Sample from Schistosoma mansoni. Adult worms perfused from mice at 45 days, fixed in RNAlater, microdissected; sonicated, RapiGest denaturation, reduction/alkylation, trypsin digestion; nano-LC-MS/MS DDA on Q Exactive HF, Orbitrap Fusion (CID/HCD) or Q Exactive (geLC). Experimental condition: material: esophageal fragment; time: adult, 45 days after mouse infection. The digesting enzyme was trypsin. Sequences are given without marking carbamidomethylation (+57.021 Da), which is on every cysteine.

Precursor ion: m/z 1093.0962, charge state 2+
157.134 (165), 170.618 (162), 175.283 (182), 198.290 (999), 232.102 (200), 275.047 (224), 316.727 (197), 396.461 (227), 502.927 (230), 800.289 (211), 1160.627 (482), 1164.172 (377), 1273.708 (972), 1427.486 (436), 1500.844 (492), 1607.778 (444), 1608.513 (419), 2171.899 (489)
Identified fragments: 1160.627 is y11; 1273.708 is y12 +I; 1500.844 is y14 +QV; 157.134 is a2
ID: ALNDTAVQVIETISGLSNALR
Conf.: toss-up, 60%
Measured neutral mass: 2184.178 Da